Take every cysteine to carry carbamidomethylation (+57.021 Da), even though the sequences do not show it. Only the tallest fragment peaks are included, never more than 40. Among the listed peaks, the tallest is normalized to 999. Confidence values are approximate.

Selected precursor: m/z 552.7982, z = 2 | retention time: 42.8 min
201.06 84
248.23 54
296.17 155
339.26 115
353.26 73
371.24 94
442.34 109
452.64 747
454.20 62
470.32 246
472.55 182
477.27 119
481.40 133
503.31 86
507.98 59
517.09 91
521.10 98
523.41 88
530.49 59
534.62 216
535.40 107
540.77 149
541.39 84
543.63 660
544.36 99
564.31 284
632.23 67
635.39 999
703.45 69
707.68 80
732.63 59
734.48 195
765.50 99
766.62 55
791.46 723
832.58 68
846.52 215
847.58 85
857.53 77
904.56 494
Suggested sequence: VTIGVASNDTK
Probability: 0.99
Monoisotopic mass: 1103.5823 Da; Precursor mass error: -0.4 ppm; Explained intensity: 71%; Organism: Staphylococcus aureus; Stretches of unproven order: N8-D9, T10-K11
Ions assigned: 248.23 -> y2 | 477.27 -> y4 | 564.31 -> y5 | 635.39 -> y6 | 734.48 -> y7 | 791.46 -> y8 | 904.56 -> y9 | 452.64 -> y9++ | 503.31 -> y10++ | 201.06 -> b2 | 371.24 -> b4 | 470.32 -> b5 | 541.39 -> b6 | 857.53 -> b9 | 296.17 -> b3-H2O | 353.26 -> b4-H2O | 523.41 -> b6-H2O | 442.34 -> a5 | 543.63 -> p-H2O++

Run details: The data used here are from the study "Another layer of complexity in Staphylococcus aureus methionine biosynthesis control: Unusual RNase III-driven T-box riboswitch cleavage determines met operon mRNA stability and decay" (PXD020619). Organism(s): Staphylococcus aureus subsp. aureus str. Newman. Cleaved with trypsin. The technique used to fragment the peptides was CID. Expect fragment mass errors of up to 0.5 m/z.